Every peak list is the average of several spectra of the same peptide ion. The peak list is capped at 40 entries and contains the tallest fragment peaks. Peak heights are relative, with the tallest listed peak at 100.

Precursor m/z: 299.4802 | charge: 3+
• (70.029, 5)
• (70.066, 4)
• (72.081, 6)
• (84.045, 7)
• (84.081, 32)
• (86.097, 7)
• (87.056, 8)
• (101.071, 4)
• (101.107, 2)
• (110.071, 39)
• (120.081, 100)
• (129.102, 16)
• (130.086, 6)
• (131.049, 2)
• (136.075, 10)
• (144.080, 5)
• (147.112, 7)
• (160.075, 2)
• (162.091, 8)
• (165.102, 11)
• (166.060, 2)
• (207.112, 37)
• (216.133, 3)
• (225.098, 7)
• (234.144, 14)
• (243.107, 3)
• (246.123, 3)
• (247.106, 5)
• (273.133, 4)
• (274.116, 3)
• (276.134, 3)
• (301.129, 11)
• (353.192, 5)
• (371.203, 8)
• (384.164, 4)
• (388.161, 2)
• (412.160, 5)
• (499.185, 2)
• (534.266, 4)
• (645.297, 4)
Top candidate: SFQYHSK
ID confidence: 99%
Not ruled out: none close
PTMs: none | Chemical formula: C41H57N11O12 | Protein match: Plasminogen (Plg, P20918) | Residues the ladder does not order: S1-Q3
Fragment assignments: 84.045 Q-NH3 immonium, 84.081 K-NH3 immonium, 101.071 Q immonium, 101.107 K immonium, 110.071 H immonium, 120.081 F immonium, 129.102 y(1)-H2O, 130.086 y(1)-NH3, 136.075 Y immonium, 147.112 y(1), 207.112 a(2), 216.133 y(2)-H2O, 225.098 internal HS, 234.144 y(2), 273.133 internal YH-CO, 276.134 internal FQ, 301.129 internal YH, 353.192 y(3)-H2O, 371.203 y(3), 388.161 internal YHS, 534.266 y(4), 645.297 b(5)-H2O

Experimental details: Organism(s): Mus musculus. MS/MS fragmentation: HCD.